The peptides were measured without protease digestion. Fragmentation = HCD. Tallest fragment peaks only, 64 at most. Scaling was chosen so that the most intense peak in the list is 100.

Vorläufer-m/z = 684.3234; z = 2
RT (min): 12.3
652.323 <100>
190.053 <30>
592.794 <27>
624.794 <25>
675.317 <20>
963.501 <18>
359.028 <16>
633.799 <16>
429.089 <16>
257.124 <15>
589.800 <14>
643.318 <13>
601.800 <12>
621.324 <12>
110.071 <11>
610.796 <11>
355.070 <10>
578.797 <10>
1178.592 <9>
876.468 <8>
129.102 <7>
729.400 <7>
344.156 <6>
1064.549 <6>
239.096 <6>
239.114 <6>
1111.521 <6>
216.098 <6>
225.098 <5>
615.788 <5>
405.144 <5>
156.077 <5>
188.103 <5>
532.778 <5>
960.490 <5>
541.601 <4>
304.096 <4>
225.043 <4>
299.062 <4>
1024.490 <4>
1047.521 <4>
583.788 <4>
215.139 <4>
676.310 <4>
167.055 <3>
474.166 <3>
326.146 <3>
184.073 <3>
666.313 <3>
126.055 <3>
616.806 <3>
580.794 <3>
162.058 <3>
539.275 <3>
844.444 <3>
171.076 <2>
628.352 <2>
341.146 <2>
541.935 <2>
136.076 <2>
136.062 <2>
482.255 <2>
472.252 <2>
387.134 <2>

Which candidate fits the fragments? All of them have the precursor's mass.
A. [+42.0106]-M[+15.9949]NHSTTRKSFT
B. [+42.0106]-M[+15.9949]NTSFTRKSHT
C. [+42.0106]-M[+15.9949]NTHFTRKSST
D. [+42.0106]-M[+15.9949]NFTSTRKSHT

B: [+42.0106]-M[+15.9949]NTSFTRKSHT.

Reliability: 99%
Identified fragments: 110.07 imm(H), 162.06 a1+, 188.10 internal-NT-CO, 190.05 b1+, 216.10 internal-NT, 225.10 internal-SH, 239.11 y2-H2O+, 257.12 y2+, 304.10 b2+, 326.15 y3-H2O+, 341.15 b3-CH4SO+, 344.16 y3+, 387.13 b3-H2O+, 405.14 b3+, 472.25 y4+, 474.17 b4-H2O+, 482.26 y8++, 532.78 y9++, 580.79 y10-H2O++, 589.80 y10++, 615.79 b10-H2O++, 624.79 b10++, 628.35 y5+, 652.32 precursor-CH4SO++, 675.32 precursor-H2O++, 729.40 y6+, 876.47 y7+, 960.49 b8-CH4SO+, 963.50 y8+, 1024.49 b8+, 1047.52 y9-NH3+, 1064.55 y9+, 1111.52 b9+, 1178.59 y10+